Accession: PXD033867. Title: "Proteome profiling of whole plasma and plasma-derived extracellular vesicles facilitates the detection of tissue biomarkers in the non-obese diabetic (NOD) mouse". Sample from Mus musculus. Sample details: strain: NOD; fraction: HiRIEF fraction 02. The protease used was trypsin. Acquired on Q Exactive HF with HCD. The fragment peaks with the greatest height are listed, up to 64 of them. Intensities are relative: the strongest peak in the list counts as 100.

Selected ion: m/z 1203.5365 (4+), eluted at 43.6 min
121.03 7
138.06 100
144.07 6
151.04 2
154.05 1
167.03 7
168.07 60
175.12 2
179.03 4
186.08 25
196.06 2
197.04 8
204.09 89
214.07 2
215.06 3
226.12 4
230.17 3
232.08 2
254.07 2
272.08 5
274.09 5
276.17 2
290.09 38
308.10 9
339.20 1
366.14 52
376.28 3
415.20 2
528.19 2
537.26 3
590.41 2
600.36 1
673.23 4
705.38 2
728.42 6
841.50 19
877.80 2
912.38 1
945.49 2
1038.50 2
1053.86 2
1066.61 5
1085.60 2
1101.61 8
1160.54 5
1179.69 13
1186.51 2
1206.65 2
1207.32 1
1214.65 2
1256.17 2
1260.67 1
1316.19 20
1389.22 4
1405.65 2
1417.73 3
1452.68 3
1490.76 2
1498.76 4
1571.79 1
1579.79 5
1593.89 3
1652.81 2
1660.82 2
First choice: [TMT6plex]-LQEGALPQLPPGYPPHSGAN[Glycan:HexNAc4Hex5Fuc1NeuGc2]R
Posterior probability: 0.90
Alternative assignments: none close
Mods: a TMT 6/10/11-plex tag on the N-terminus and an N-glycan of composition HexNAc4Hex5Fuc1NeuGc2 on N20 | Formula: C196[13C]4H317N36[15N]O98 | Monoisotopic mass: 4810.1064 Da | Precursor mass error: +2.2 ppm | Share of listed intensity explained: 83% | Bonds covered: 8 of 20 | Source protein: Histidine-rich glycoprotein (Hrg, Q9ESB3) | Location: 303-323 | Species: Mus musculus | Neutral mass: 4810.117 Da | Residues whose order the peaks leave open: L1-E3, G4-A5, P10-Y13, P14-N20
Fragment ions: HexNAc fragment oxonium at 138.06, HexNAc fragment oxonium at 144.07, HexNAc-2H2O oxonium at 168.07, y1 at 175.12, HexNAc-H2O oxonium at 186.08, HexNAc oxonium at 204.09, int PQ at 226.12, whole tag at 230.17, NeuGc-H2O oxonium at 290.09, NeuGc oxonium at 308.10, int LPQ at 339.20, HexHexNAc oxonium at 366.14, int PPGY at 415.20, Hex2HexNAc oxonium at 528.19, b3 at 600.36, b5 at 728.42, b6 at 841.50, Y1+++ at 877.80, Y2+++ at 945.49, b8 at 1066.61, b9 at 1179.69, Y0++ at 1214.65, Y1++ at 1316.19, Y1+Fuc++ at 1389.22, Y2++ at 1417.73, y14 at 1490.76, Y3++ at 1498.76, Y4++ at 1579.79, b13 at 1593.89, Y5++ at 1660.82